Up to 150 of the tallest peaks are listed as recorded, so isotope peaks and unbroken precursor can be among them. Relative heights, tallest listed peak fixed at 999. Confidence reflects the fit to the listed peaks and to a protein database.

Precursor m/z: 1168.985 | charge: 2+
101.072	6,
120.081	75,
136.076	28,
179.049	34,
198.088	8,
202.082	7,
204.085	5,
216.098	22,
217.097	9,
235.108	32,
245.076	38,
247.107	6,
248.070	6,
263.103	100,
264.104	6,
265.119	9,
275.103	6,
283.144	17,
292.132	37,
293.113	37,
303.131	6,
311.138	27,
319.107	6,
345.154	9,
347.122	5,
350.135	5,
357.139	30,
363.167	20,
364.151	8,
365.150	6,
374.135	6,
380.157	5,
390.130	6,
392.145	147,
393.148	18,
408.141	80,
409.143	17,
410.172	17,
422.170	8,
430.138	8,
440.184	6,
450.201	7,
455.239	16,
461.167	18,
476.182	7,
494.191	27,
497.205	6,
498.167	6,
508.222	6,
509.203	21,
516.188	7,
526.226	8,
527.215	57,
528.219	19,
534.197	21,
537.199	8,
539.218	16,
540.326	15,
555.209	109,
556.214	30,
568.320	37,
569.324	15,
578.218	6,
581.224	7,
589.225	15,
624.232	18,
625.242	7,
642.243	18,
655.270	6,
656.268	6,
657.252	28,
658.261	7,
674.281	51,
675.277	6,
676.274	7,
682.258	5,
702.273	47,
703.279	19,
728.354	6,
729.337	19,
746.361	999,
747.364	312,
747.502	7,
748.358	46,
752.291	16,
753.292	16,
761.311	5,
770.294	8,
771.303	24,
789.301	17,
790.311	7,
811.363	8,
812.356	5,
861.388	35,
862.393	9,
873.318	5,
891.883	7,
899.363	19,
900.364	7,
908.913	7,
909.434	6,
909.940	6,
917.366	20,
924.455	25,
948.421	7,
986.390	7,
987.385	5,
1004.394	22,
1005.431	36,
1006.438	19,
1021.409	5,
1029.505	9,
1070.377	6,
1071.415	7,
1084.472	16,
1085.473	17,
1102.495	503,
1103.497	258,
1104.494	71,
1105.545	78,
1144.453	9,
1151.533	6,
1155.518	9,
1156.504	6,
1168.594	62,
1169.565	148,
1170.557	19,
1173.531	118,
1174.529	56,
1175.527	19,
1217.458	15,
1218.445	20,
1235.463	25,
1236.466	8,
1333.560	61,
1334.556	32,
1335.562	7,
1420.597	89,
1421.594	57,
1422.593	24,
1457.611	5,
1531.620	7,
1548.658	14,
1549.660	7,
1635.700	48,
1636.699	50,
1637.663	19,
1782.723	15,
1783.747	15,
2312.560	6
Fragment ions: y1 = 179.049 | y2 = 292.132 | y6 = 746.361 | y7 = 861.388 | y8 = 948.421 | y9 = 1005.431 | y10 = 1102.495 | y11 = 1173.531 | y12 = 1333.560 | y13 = 1420.597 | y14 = 1548.658 | y15 = 1635.700 | y16++ = 891.883 | b2 = 263.103 | b3 = 392.145 | b4 = 555.209 | b5 = 702.273 | b6 = 789.301 | b7 = 917.366 | b8 = 1004.394 | b10 = 1235.463 | y4-NH3 = 476.182 | y6-H2O = 728.354 | y6-NH3 = 729.337 | y10-H2O = 1084.472 | y10-NH3 = 1085.473 | y11-H2O = 1155.518 | y11-NH3 = 1156.504 | y14-NH3 = 1531.620 | b3-H2O = 374.135 | b4-H2O = 537.199 | b6-H2O = 771.303 | b7-H2O = 899.363 | b8-H2O = 986.390 | b10-H2O = 1217.458 | b10-NH3 = 1218.445 | a2 = 235.108 | a3 = 364.151 | a4 = 527.215 | a5 = 674.281 | a6 = 761.311 | int SQ-H2O = 198.088 | int SN = 202.082 | int SQ = 216.098 | int DE = 245.076 | int SC[Carbamidomethyl] = 248.070 | int EY-CO = 265.119 | int EY-H2O = 275.103 | int YF-CO = 283.144 | int EY = 293.113 | int SQS = 303.131 | int YF = 311.138 | int SC[Carbamidomethyl]A = 319.107 | int FSQ-H2O = 345.154 | int PGSD = 357.139 | int FSQ = 363.167 | int DEY-H2O = 390.130 | int DEY = 408.141 | int EYF-H2O = 422.170 | int EYF = 440.184 | int FSQS = 450.201 | int PRSN = 455.239 | int YFSQ = 526.226 | int PRSNL = 568.320 | imm. Q = 101.072 | imm. F = 120.081 | imm. Y = 136.076 | b2 M+1 = 264.104 | b3 M+1 = 393.148 | int DEY M+1 = 409.143 | a4 M+1 = 528.219 | b4 M+1 = 556.214 | int PRSNL M+1 = 569.324 | b5 M+1 = 703.279 | y6 M+1 = 747.364 | b6 M+1 = 790.311 | y7 M+1 = 862.393 | b7-H2O M+1 = 900.364 | b8-H2O M+1 = 987.385 | y9 M+1 = 1006.438 | y10 M+1 = 1103.497 | y10 M+2 = 1104.494 | y11 M+1 = 1174.529 | y11 M+2 = 1175.527 | b10 M+1 = 1236.466 | y12 M+1 = 1334.556 | y12 M+2 = 1335.562 | y13 M+1 = 1421.594 | y13 M+2 = 1422.593 | y14 M+1 = 1549.660 | y15 M+1 = 1636.699
Proposed peptide: FDEYFSQSC[Carbamidomethyl]APGSDPRSNLC[Carbamidomethyl]
Confidence in the match: 99%
Mods: carbamidomethylation on C9 and carbamidomethylation on C20
Intensity explained: 83%
Source protein: Lactotransferrin (LTF, P02788)
Location: 504-523
Residues the ladder does not order: F1-D2, P15-N18

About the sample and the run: Sample source (organism): Homo sapiens. Conditions of this sample: material: colorectal tissue, microdissected cells (FFPE); clinical group: cancer. Fragmentation: HCD.